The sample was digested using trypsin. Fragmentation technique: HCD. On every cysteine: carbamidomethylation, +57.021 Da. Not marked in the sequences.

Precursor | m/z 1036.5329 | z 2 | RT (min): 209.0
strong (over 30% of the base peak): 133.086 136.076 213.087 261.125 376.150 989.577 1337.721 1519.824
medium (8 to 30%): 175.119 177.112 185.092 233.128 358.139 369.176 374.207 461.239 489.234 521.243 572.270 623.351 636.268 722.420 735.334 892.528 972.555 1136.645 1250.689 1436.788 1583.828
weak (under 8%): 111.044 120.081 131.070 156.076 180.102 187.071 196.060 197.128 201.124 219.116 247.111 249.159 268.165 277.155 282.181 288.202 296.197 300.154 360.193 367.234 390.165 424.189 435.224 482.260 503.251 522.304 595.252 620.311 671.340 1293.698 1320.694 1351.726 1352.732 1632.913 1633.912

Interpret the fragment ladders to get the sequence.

For the precursor at m/z 1036.5329 in charge state 2+, the neutral mass is 2071.051 Da.

The y ladder begins at 19.018 (water plus a proton) and is read from the C-terminus:
y1 175.119: +156.101 = R
y2 288.202: +113.083 = L/I
y4 522.304: +234.102 = a mass that would fit A + Y, or F + S, or H + P
y5 623.351: +101.047 = T
y6 722.420: +99.069 = V
y8 892.528: +170.108 = a mass that would fit A + V, or G + L/I
y9 989.577: +97.049 = P
y10 1136.645: +147.068 = F
y11 1250.689: +114.044 = N
y12 1337.721: +87.032 = S
y13 1436.788: +99.067 = V
y14 1583.828: +147.040 = M(+15.99)
Final y -> MH+: 488.23 = an unread stretch

b series from the N-terminal end, starting value H+ (1.007):
b2 213.087: +212.080 = a mass that would fit D + P
b3 376.150: +163.063 = Y
b4 489.234: +113.084 = L/I
b5 636.268: +147.034 = M(+15.99)
b6 735.334: +99.066 = V

Putting the steps together: <212.080>YLM(ox)VSNFP<170.108>VT<234.102>LR. This is not a full sequence. Each L may be isoleucine.

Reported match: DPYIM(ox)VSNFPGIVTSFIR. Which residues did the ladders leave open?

- DP: calculated 212.080, observed 212.080
- GI: calculated 170.106, observed 170.108
- SF: calculated 234.100, observed 234.102
The peptide's calculated mass is 2071.045 Da.

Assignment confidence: 0.99
Matched peaks:
989.58: y9
376.15: b3
136.08: immonium Y
1337.72: y12
213.09: b2
1519.82: y14-CH4SO
261.13: internal PY
1436.79: y13
636.27: b5
1136.65: y10
489.23: b4
1250.69: y11
175.12: y1
722.42: y6
623.35: y5
358.14: b3-H2O
185.09: a2
233.13: internal PY-CO
461.24: a4
374.21: internal PYI
735.33: b6
521.24: internal PYIM(ox)
1583.83: y14
972.56: y9-NH3
572.27: b5-CH4SO
892.53: y8
424.19: internal YIM(ox)
249.16: internal YI-CO
219.12: internal M(ox)V-CO
120.08: immonium F
247.11: internal M(ox)V
268.17: internal PGI
1633.91: y15-CH4SO M+1
360.19: internal IM(ox)V
201.12: internal VT
522.30: y4
1632.91: y15-CH4SO
435.22: internal VTSF
367.23: internal PGIV
288.20: y2
671.34: b6-CH4SO
620.31: internal PYIM(ox)V
277.16: internal YI
1320.69: y12-NH3